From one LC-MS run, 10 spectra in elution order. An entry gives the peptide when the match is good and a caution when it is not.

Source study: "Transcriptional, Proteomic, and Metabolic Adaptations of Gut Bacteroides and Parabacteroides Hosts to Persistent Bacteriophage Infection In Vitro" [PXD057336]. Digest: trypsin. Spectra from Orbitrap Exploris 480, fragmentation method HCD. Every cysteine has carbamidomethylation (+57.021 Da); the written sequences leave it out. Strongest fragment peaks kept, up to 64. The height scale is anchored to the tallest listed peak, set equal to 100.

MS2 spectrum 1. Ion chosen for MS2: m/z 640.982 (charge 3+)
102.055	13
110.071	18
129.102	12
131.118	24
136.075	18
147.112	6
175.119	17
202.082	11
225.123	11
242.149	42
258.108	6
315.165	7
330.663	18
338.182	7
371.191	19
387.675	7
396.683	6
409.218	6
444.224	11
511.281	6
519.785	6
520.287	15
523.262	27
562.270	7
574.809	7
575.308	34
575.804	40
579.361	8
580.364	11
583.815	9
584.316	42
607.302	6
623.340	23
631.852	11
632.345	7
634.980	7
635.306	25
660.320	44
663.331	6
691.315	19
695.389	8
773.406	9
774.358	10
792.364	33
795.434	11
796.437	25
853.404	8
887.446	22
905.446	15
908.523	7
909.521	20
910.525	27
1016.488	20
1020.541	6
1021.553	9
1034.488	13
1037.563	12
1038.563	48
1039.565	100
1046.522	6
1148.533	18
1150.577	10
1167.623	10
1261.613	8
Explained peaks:
660.320: y5+
792.364: b7+
523.262: y4+
635.306: p-NH3+++
887.446: y7+
1016.488: y8+
691.315: b6+
110.071: imm(H)
1148.533: b10+
136.075: imm(Y)
330.663: y5++
175.119: y1+
905.446: b8+
1034.488: b9+
102.055: imm(E)
444.224: y7++
774.358: b7-H2O+
773.406: y6+
1261.613: b11+
338.182: y2+
634.980: p-H2O+++
562.270: b5+
387.675: b7-H2O++
409.218: y3+
396.683: b7++
607.302: y10-NH3++
Possible identities:
#1 RGFSNETIENIHNAYR - 0.99
Calculated mass: 1919.9238 Da
Observed mass: 1919.924 Da
Apparently also in the isolation window: IQELTDKIYR [z=2] - b2+ 242.149, b3+ 371.191, y4+ 579.361, y6+ 795.434, y7+ 908.523, y8+ 1037.563

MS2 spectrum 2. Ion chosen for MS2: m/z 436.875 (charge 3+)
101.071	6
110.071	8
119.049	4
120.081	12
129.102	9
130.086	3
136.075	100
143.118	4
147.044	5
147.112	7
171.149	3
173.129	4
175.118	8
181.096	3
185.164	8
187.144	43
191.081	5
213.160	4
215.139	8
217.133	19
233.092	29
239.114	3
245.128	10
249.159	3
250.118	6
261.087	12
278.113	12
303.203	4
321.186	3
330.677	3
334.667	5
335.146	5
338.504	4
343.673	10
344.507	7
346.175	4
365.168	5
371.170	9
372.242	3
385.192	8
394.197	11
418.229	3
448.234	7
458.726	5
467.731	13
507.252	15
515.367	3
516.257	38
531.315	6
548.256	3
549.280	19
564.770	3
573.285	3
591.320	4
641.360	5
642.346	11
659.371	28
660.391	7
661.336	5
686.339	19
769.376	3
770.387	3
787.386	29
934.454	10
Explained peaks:
136.075: imm(Y)
187.144: internal-TI-CO
516.257: y8++
787.386: y6+
217.133: internal-PF-CO
549.280: y4+
686.339: y5+
507.252: y8-H2O++
467.731: y7++
120.081: imm(F)
261.087: b2-NH3+
278.113: b2+
394.197: y6++
343.673: y5++
934.454: y7+
245.128: internal-PF
110.071: imm(H)
215.139: internal-TI
385.192: y6-H2O++
175.118: y1+
344.507: y8+++
448.234: y3+
250.118: a2+
334.667: y5-H2O++
458.726: y7-H2O++
335.146: y2+
346.175: internal-PFT
239.114: internal-TH
564.770: y9-NH3++
769.376: y6-H2O+
Possible identities:
#1 YNPFTHTICR - 0.99
Calculated mass: 1307.6081 Da
Protein: PhoH family protein (DWX27_07780, A0A3E4I5E6)
Observed mass: 1307.603 Da

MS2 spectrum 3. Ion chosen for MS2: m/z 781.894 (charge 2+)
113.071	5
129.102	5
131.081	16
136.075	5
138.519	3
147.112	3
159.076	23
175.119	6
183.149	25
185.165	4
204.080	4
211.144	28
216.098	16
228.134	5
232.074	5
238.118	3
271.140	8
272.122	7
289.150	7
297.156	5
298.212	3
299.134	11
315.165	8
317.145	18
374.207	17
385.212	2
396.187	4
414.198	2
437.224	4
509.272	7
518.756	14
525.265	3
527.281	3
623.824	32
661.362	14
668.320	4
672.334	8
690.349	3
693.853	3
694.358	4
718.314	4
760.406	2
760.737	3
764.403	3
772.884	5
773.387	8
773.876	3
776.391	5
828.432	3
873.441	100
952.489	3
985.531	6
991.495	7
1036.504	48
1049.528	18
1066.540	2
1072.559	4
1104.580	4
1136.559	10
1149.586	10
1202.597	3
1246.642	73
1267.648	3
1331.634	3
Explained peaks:
873.441: y8+
1246.642: y11+
1036.504: y9+
623.824: y11++
211.144: internal-PI
183.149: internal-PI-CO
159.076: b2+
317.145: b4+
374.207: internal-PIY
131.081: a2+
216.098: b3+
661.362: y6+
518.756: y9++
299.134: b4-H2O+
1149.586: y10+
773.387: p-NH3++
672.334: b7-H2O+
509.272: b6-H2O+
289.150: a4+
175.119: y1+
776.391: y7+
772.884: p-H2O++
136.075: imm(Y)
437.224: y8++
396.187: b5-H2O+
694.358: y13-H2O++ 13C
527.281: b6+
693.853: y13-H2O++
690.349: b7+
414.198: b5+
Possible identities:
#1 SAGTPIYPDANSTLR - 0.99
Calculated mass: 1561.7736 Da
Observed mass: 1561.773 Da

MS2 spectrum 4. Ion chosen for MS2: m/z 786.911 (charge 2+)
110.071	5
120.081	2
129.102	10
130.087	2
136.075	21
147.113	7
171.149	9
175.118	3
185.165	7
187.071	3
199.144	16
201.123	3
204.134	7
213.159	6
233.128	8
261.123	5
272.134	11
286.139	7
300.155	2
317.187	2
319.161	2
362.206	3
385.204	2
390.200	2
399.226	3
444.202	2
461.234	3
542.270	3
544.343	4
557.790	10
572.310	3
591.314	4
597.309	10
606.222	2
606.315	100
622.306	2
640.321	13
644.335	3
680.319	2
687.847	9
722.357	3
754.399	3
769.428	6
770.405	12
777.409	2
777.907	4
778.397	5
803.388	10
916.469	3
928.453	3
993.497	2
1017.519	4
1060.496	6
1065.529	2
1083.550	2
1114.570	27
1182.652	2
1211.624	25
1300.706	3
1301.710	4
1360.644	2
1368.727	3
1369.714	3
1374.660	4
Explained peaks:
606.315: y10++
1114.570: y9+
1211.624: y10+
136.075: imm(Y)
199.144: b2+
640.321: y5+
557.790: y9++
129.102: y1-H2O+
597.309: y10-H2O++
803.388: y6+
171.149: a2+
687.847: y11++
233.128: internal-YP-CO
147.113: y1+
261.123: internal-YP
110.071: imm(H)
778.397: p-NH3++
777.907: p-H2O++
1017.519: y8+
916.469: y7+
572.310: internal-PPTIY
362.206: b3+
444.202: y3+
130.087: y1-NH3+
Possible identities:
#1 VVYPPTIYPVCHK - 0.90
Calculated mass: 1571.8170 Da
Observed mass: 1571.807 Da

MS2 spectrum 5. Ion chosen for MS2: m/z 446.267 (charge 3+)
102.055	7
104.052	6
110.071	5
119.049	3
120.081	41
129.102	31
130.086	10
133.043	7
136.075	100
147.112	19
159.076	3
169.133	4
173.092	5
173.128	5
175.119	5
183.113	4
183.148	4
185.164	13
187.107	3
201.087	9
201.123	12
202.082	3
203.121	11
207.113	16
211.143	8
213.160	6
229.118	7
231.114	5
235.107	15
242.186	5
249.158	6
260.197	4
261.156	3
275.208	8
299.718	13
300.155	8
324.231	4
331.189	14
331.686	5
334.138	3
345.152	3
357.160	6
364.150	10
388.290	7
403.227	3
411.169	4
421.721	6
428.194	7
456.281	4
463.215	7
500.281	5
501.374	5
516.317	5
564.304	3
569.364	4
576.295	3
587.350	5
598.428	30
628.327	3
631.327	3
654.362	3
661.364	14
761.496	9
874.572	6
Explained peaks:
136.075: imm(Y)
129.102: y1-H2O+
598.428: y5+
147.112: y1+
207.113: a2+
235.107: b2+
299.718: y5++
185.164: internal-VL-CO
201.123: internal-EV-CO
364.150: b3+
130.086: y1-NH3+
761.496: y6+
201.087: internal-AE
211.143: internal-PL
300.155: internal-AEV
275.208: y2+
463.215: b4+
229.118: internal-EV
102.055: imm(E)
388.290: y3+
874.572: y7+
213.160: internal-VL
242.186: internal-IK
501.374: y4+
173.092: internal-AE-CO
183.148: internal-PL-CO
576.295: b5+
Possible identities:
#1 YAEVLYPLIKK - 0.99
Calculated mass: 1335.7802 Da
Observed mass: 1335.779 Da

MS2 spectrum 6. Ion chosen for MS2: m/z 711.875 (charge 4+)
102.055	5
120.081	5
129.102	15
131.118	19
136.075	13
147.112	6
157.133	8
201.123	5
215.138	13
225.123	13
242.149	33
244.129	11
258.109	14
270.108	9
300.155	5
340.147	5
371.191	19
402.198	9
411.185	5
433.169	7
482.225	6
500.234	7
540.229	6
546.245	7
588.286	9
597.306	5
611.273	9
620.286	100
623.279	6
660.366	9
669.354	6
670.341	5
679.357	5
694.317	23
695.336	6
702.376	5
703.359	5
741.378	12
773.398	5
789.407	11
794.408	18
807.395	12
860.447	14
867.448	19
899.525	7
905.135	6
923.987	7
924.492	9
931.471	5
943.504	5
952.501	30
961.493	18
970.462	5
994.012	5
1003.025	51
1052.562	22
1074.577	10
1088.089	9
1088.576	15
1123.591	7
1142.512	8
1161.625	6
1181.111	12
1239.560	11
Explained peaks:
1003.025: y19++
242.149: b2+
952.501: y18++
1052.562: y20++
867.448: y16++
371.191: b3+
961.493: y9+
129.102: y1-H2O+
860.447: y8+
258.109: internal-QE
225.123: b2-NH3+
215.138: internal-LT
1181.111: y23++
741.378: b7+
244.129: internal-DK
789.407: y7+
1074.577: y10+
1088.089: y21++
660.366: y6+
924.492: y17++ 13C
1123.591: y22++
923.987: y17++
147.112: y1+
943.504: y18-H2O++
102.055: imm(E)
300.155: internal-LDA
994.012: y19-H2O++
201.123: y2-NH3+
670.341: b6+
Possible identities:
#1 IQELDAAVTGLSTDKEVLTAENEAKAK - 0.99
Calculated mass: 2843.4764 Da
Observed mass: 2843.471 Da
Apparently also in the isolation window: ALPGDYIATM[+15.9949]EAR [z=2] - y5+ 623.279, y6+ 694.317, y8+ 970.462, y10+ 1142.512, y11+ 1239.560

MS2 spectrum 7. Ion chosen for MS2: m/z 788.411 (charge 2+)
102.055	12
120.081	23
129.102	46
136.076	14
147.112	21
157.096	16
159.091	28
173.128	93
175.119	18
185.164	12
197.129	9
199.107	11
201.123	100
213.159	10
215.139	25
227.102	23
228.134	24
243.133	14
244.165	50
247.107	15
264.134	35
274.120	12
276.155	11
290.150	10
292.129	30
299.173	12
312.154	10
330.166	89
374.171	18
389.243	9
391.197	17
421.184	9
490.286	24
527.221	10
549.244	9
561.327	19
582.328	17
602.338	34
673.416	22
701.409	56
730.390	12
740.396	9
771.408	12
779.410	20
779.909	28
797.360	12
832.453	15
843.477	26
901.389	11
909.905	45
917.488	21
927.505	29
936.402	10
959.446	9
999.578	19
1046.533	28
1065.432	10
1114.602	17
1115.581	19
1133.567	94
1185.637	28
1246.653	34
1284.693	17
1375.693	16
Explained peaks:
201.123: b2+
1133.567: y10+
173.128: a2+
330.166: b3+
129.102: y1-H2O+
1246.653: y11+
1046.533: y9+
779.909: p-H2O++ 13C
490.286: y4+
917.488: y8+
147.112: y1+
779.410: p-H2O++
561.327: y5+
1375.693: y12+
102.055: imm(E)
299.173: internal-NLA
276.155: y2+
312.154: b3-H2O+
389.243: y3+
Possible identities:
#1 SLEISEENLATIEK - 0.99
Calculated mass: 1574.8039 Da
Observed mass: 1574.807 Da
Apparently also in the isolation window: RGVAAFVPEWNAENCIQCNK [z=3] - y3+ 421.184, y4+ 549.244, b6+ 602.338, b7+ 701.409, b9+ 927.505, y7+ 936.402

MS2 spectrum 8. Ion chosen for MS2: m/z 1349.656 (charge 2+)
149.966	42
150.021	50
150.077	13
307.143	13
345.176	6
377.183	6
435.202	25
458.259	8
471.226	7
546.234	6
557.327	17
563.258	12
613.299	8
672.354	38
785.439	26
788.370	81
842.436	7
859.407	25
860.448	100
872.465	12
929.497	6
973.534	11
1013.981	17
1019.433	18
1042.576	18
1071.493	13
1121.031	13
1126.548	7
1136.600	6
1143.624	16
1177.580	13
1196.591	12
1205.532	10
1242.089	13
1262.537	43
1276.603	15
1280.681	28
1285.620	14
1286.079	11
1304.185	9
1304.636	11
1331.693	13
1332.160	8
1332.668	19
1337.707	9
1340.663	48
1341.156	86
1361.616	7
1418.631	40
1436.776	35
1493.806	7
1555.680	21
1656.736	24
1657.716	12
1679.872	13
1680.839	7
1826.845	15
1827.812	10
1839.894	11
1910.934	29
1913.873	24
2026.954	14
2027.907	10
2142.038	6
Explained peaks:
1341.156: p-NH3++
788.370: y7+
1340.663: p-H2O++
1262.537: y11+
1418.631: y13+
672.354: b6+
1436.776: b14+
1910.934: b18+
1280.681: b12+
785.439: b7+
859.407: y8+
435.202: y4+
1913.873: y18+
1656.736: y15+
1555.680: y14+
1019.433: y9+
1042.576: b10+
1013.981: y19++
557.327: b5+
1143.624: b11+
1826.845: y17+
1276.603: b24++
2026.954: y19+
307.143: y2+
1071.493: y20++
1121.031: y21++
1177.580: y22++
1242.089: y23++
1679.872: b16+
1196.591: b23++
563.258: y5+
872.465: b8+
1839.894: b17+
1205.532: y10+
1337.707: b13+
458.259: b4+
1493.806: b15+
1361.616: y12+
345.176: b3+
546.234: y5-NH3+
929.497: b9+
Possible identities:
#1 SKEIVDISGLTHGVGWCAPQQGACK - 0.99
Calculated mass: 2697.3003 Da
Observed mass: 2697.297 Da

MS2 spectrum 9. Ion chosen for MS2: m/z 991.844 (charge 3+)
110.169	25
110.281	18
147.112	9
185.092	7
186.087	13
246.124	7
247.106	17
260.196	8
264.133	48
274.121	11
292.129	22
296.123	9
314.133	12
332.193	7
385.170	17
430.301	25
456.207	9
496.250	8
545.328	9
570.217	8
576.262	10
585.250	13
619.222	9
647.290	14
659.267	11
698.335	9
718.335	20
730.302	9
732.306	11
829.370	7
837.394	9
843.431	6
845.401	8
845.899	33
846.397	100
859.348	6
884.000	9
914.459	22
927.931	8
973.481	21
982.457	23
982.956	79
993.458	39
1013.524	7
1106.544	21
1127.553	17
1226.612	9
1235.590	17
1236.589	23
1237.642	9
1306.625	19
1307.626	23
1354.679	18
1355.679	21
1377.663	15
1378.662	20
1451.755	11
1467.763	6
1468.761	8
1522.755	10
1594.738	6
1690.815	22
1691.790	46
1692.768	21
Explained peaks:
914.459: y9+
1355.679: b26-H2O++
1451.755: y14+
1522.755: b14+
1013.524: y10+
843.431: y8+
Possible identities:
#1 LLDGIRVDSYGSM[+15.9949]VPINNVAAVNTPDAR - 0.60
Observed mass: 2972.510 Da
Apparently also in the isolation window: QYPSEAAELFQAAEDNAK [z=2] - y1+ 147.112, b2+ 292.129, y3+ 332.193, y5+ 576.262, y7+ 718.335, y8+ 846.397, y9+ 993.458, y10+ 1106.544, y11+ 1235.590, y12+ 1306.625, y13+ 1377.663

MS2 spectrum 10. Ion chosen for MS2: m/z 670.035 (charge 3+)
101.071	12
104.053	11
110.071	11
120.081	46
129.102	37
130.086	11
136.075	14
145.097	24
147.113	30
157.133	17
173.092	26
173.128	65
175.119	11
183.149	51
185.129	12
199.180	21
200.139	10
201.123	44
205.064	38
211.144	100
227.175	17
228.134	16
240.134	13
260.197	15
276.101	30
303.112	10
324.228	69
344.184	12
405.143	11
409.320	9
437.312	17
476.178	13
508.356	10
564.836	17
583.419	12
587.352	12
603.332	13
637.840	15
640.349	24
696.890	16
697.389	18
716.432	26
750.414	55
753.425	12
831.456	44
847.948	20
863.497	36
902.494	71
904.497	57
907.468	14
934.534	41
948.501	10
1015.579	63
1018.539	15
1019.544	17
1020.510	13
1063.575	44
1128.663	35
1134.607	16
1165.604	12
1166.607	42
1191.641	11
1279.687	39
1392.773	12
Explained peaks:
324.228: internal-PLI
173.128: a2+
201.123: b2+
1166.607: y10+
1279.687: y11+
129.102: y1-H2O+
147.113: y1+
640.349: y11++
697.389: y12++ 13C
437.312: internal-PLII
696.890: y12++
260.197: y2+
240.134: b3-H2O+
583.419: y5+
1392.773: y12+
753.425: y13++
104.053: imm(M)
130.086: y1-NH3+
110.071: imm(H)
303.112: internal-GMN
Possible identities:
#1 LSGMNLIIDDTDHPLIIK - 0.90
Calculated mass: 2007.0711 Da
Observed mass: 2007.083 Da
Apparently also in the isolation window: M[+15.9949]GAEAIYDLLAR [z=2] - y1+ 175.119, b2+ 205.064, b3+ 276.101, b4+ 405.143, b5+ 476.178, y5+ 587.352, y6+ 750.414, y7+ 863.497, y8+ 934.534, y9+ 1063.575, y11+ 1191.641